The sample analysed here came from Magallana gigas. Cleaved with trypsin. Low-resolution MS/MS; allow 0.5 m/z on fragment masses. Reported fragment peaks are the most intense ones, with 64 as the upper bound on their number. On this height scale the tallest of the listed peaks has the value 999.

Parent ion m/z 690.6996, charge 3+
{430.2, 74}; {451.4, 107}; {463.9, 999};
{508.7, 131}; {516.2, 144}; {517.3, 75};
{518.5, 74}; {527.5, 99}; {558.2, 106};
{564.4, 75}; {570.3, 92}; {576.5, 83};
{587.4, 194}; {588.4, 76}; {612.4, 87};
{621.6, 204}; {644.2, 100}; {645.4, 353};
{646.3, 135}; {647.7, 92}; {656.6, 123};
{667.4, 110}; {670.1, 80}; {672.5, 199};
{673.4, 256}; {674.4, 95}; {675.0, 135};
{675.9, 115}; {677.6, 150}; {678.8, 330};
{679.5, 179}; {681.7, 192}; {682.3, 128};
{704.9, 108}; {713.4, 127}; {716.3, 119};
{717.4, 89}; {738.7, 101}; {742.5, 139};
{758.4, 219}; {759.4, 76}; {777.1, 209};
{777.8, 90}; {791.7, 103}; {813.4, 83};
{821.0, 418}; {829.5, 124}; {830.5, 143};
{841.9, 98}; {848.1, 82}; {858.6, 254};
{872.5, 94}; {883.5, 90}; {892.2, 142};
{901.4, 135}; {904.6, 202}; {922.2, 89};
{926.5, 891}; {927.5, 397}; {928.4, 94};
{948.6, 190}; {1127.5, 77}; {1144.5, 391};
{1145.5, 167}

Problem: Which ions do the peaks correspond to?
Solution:
y8²⁺	463.9
b9²⁺	508.7
y4	516.2
b5-NH3	570.3
b5	587.4
b5 13C	588.4
b11²⁺	621.6
y5	645.4
y5 13C	646.3
b13²⁺	713.4
b6	716.3
y13²⁺	742.5
y6	758.4
y6 13C	759.4
b14²⁺	777.8
b7-NH3	813.4
y7	829.5
b7	830.5
y15²⁺	872.5
b16²⁺	892.2
b8	901.4
y16²⁺	922.2
y8	926.5
y8 13C	927.5
b17²⁺	948.6
b10-NH3	1127.5
b10	1144.5
b10 13C	1145.5

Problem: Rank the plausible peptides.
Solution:
1. QVVFIENADQPAIEDLLR: 99%

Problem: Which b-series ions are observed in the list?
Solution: b5, b6, b7, b8, b9, b10, b11, b13, b14, b16 and b17.

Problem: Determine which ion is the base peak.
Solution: m/z 463.9 = y8²⁺; the last 8 residues (PAIEDLLR), charge 2+.